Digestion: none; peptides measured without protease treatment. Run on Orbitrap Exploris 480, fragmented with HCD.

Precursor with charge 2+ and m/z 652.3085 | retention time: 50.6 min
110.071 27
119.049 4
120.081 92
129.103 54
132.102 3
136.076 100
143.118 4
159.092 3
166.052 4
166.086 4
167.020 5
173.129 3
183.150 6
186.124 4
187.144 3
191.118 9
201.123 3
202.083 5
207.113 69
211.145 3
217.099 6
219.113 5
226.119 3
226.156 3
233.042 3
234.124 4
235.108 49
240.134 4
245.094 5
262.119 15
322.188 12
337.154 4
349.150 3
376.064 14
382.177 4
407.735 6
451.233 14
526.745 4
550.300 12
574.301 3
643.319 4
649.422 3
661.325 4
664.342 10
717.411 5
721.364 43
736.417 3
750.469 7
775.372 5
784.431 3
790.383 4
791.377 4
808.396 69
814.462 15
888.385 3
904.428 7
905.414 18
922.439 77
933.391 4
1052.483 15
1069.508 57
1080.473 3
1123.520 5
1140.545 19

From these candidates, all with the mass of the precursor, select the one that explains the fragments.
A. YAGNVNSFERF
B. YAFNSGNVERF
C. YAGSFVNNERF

B; YAFNSGNVERF. A count of matched b and y ions gives 6 for A, 12 for B and 6 for C.

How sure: almost certain, 99%
Matched peaks: 136.076: imm(Y), 120.081: imm(F), 922.439: y8, 808.396: y7, 207.113: a2, 1069.508: y9, 235.108: b2, 721.364: y6, 1140.545: y10, 905.414: y8-NH3, 1052.483: y9-NH3, 262.119: int FN, 451.233: y3, 322.188: y2, 550.300: y4, 664.342: y5, 191.118: int AF-CO, 904.428: y8-H2O, 217.099: b2-H2O, 1123.520: y10-NH3, 219.113: int AF, 202.083: int NS, 234.124: int FN-CO, 790.383: y7-H2O, 382.177: b3, 791.377: y7-NH3, 526.745: y9-NH3++, 166.086: y1, 349.150: int FNS